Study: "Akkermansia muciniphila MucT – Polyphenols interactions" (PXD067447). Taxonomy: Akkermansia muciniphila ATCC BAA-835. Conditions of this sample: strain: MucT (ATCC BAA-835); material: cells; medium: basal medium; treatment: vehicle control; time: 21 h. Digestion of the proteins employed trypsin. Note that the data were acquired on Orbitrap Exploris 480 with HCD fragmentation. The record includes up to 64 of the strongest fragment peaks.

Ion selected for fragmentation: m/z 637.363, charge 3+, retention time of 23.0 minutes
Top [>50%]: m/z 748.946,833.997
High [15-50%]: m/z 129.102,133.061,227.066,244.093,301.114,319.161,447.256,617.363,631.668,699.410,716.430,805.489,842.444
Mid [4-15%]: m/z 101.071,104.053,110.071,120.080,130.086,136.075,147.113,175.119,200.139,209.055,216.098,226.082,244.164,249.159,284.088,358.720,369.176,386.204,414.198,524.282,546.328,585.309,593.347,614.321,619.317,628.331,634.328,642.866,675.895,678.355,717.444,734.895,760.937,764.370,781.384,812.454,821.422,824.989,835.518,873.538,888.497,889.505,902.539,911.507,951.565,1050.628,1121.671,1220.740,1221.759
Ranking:
1. DQGIVLREPSVVAVKGDK, probability 99%
Modifications: none
Molecular formula: C83H144N24O27
Intensity explained: 64%
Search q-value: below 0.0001
From protein: Cell shape-determining protein MreB (mreB, B2UP08)
Observed mass: 1909.067 Da
Residues whose order the peaks leave open: D1-Q2, R7-E8, S10-V11
Assigned peaks: 101.071 = immonium Q, 129.102 = y_1-H2O+, 130.086 = y_1-NH3+, 147.113 = y_1+, 216.098 = a_2+, 226.082 = b_2-H2O+, 227.066 = b_2-NH3+, 244.093 = b_2+, 284.088 = b_3-NH3+, 301.114 = b_3+, 319.161 = y_3+, 358.720 = y_7++, 386.204 = a_4+, 414.198 = b_4+, 447.256 = y_4+, 546.328 = y_5+, 617.363 = y_6+, 642.866 = y_12++, 699.410 = y_13++, 716.430 = y_7+, 748.946 = y_14++, 805.489 = y_15++, 824.989 = b_16++, 833.997 = y_16++, 889.505 = y_17-NH3++, 902.539 = y_9+, 911.507 = b_8+